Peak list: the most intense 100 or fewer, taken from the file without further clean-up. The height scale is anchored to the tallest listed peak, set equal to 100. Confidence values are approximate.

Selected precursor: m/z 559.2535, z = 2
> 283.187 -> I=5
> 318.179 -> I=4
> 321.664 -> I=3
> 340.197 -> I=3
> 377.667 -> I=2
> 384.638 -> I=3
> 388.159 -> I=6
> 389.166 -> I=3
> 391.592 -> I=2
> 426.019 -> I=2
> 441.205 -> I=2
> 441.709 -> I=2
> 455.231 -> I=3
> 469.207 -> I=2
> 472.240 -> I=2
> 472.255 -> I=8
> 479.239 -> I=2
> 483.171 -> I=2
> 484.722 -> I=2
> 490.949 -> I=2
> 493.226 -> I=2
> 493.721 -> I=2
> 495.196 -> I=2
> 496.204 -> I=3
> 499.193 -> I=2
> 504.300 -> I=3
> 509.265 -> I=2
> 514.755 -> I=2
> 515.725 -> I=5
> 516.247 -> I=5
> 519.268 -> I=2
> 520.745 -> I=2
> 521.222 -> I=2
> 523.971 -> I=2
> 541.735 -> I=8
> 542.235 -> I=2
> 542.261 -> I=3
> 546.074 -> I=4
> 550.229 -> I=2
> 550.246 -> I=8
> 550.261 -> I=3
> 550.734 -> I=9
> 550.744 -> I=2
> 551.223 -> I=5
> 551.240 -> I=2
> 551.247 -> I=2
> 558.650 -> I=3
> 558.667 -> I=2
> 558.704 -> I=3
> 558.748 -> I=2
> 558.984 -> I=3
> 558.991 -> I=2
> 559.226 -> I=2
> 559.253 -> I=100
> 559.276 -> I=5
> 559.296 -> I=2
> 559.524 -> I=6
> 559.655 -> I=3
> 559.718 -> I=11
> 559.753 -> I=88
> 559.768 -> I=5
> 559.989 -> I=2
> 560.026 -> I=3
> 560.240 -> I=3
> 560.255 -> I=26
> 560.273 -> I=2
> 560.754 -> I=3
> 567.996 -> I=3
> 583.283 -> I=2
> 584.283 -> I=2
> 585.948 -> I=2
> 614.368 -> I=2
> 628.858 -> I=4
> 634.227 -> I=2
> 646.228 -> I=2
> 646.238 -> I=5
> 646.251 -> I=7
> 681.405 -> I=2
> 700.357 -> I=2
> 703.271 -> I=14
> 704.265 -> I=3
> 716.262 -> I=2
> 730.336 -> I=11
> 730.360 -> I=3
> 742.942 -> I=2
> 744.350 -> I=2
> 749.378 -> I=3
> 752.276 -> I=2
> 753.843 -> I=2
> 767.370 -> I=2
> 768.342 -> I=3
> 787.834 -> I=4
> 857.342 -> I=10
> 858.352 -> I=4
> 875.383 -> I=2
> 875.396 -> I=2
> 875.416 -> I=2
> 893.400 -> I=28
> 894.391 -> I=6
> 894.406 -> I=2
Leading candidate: SHYEEGPGKN
Reliability: 99%
Molecular formula: C47H68N14O18; Precursor mass error: +7.9 ppm; Protein: Cytochrome c oxidase subunit 7C, mitochondrial (Cox7c, P17665); Location: 17-26; Neutral mass: 1116.492 Da
Fragment assignments:
y3	318.179
GPGK internal	340.197
b3	388.159
b3 13C	389.166
y5-NH3	455.231
y5	472.255
b9++	493.226
b4-H2O	499.193
y9++	515.725
precursor-H2O++	550.246
precursor-NH3++	550.734
precursor-H2O++ 13C	550.744
precursor-NH3++ 13C	551.240
precursor-H2O++ 13C2	551.247
precursor++	559.253
y6-H2O	583.283
b5	646.251
b6	703.271
y7	730.336
b8	857.342
b8 13C	858.352
y8-H2O	875.383
y8	893.400
y8 13C	894.406

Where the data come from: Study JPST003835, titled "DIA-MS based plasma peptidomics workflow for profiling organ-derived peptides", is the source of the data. Sample origin: Mus musculus. The sample: material: liver; extract: endogenous peptide extract. Was there a digestion step? No, the peptides were measured without protease treatment. Spectra were acquired on timsTOF HT.